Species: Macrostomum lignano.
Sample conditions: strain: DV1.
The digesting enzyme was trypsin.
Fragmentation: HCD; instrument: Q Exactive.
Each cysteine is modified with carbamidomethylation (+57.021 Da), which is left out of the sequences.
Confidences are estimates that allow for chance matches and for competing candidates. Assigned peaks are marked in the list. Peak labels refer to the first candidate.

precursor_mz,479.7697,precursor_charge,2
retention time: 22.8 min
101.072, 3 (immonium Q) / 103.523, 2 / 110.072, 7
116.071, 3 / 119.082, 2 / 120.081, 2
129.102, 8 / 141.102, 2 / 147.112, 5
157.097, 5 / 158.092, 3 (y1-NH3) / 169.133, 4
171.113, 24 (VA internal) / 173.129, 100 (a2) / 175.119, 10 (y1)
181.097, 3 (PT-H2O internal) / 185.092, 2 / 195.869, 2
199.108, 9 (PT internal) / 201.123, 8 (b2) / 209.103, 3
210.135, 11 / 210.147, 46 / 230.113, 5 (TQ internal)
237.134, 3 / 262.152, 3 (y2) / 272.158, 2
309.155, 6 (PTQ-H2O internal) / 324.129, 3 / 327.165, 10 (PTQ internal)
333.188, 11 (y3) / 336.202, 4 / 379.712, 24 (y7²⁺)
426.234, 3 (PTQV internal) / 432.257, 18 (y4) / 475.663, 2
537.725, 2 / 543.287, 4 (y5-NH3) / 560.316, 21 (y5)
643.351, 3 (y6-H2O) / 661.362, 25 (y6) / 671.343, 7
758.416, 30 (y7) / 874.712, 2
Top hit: SLPTQVASR
Est. probability: 99%
Formula: C40H71N13O14
Error: +0.5 ppm
Share of listed intensity explained: 71%
Bond coverage: 7 of 8
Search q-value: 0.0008
Neutral mass: 957.525 Da
Order not shown by the fragments: S1-L2